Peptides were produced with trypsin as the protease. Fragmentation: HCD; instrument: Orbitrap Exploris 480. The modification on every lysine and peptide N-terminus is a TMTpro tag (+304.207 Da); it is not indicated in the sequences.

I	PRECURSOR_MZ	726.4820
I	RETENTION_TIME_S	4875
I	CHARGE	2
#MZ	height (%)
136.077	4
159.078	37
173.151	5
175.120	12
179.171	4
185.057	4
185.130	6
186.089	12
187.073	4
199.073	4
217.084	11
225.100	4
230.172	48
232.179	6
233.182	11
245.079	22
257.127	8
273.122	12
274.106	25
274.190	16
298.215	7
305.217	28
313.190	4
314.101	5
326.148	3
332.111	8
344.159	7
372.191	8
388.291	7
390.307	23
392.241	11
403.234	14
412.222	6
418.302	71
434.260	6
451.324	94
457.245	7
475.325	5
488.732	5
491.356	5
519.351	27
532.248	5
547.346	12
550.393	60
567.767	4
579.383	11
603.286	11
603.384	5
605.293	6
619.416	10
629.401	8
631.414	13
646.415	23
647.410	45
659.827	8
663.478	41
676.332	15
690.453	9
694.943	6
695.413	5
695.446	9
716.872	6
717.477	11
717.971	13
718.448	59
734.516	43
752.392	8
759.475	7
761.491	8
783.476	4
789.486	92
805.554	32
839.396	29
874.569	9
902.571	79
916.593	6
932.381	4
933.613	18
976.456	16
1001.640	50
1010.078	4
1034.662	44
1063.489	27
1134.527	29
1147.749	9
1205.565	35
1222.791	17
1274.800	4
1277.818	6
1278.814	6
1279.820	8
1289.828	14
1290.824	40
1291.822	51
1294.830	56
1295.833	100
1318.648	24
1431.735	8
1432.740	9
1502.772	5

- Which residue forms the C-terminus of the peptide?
  It is lysine (K).

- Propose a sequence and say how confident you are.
  1) LTQAAIVK (0.99)

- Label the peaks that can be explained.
  451.324 (y1); 789.486 (b5); 902.571 (b6); 418.302 (b1); 550.393 (y2); 718.448 (b4); 1001.640 (b7); 647.410 (b3); 1034.662 (y7); 734.516 (y4); 663.478 (y3); 805.554 (y5); 305.217 (cleaved tag); 519.351 (b2); 390.307 (a1); 933.613 (y6); 717.971 (precursor-NH3++); 717.477 (precursor-H2O++); 619.416 (a3); 690.453 (a4); 629.401 (b3-H2O); 372.191 (int(TQAA)); 761.491 (a5); 916.593 (y6-NH3); 185.130 (int(AI)); 491.356 (a2)

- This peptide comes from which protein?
  Peptidyl-prolyl cis-trans isomerase FKBP5 (Fkbp5, Q64378), residues 265 to 272.

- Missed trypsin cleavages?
  No, none.

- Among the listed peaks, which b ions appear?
  b1, b2, b3, b4, b5, b6 and b7.

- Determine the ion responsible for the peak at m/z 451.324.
  You are looking at y1 at m/z 451.324, which corresponds to the last residue (K), charge 1+.